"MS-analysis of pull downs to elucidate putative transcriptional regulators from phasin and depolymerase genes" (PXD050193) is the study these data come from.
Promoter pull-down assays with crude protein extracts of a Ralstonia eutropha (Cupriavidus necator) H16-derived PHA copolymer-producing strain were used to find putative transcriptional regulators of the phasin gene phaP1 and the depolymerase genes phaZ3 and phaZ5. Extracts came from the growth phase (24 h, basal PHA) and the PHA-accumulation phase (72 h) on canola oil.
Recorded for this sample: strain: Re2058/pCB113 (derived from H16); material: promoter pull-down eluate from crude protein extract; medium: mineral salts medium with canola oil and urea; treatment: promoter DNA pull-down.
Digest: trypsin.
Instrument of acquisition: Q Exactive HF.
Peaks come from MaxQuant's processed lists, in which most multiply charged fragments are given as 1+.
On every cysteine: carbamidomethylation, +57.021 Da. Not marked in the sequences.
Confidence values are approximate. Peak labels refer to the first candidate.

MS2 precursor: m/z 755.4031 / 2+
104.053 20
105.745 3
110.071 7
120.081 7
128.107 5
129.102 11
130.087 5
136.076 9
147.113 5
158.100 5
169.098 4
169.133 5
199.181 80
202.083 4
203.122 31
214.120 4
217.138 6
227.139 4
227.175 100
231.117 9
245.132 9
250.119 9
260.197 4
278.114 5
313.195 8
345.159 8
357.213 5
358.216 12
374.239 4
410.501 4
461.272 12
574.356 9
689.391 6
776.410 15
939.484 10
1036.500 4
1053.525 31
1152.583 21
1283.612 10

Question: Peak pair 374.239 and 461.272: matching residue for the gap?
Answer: The interval measures 87.033 and matches serine (S), residue mass 87.032.

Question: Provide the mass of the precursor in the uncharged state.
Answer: Evaluating 2 × (m/z − 1.00728) gives 1508.792 Da.

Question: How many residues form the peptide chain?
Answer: 13 residues.

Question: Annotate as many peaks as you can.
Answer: imm. M 104.05 | y1-18 129.10 | y1-17 130.09 | imm. Y 136.08 | y1 147.11 | a2 199.18 | internal SN 202.08 | internal MV-28 203.12 | internal VN 214.12 | internal LM-28 217.14 | b2 227.18 | internal MV 231.12 | internal LM 245.13 | internal NY-28 250.12 | y2 260.20 | internal NY 278.11 | internal MVN 345.16 | y3-17 357.21 | b3 358.22 | y3 374.24 | y4 461.27 | y5 574.36 | y7 776.41 | y8 939.48 | y9-17 1036.50 | y9 1053.53 | y10 1152.58

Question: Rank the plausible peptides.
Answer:
  ILMVNYSDLSNLK, firm, 99%

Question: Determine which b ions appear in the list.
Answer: b2 and b3.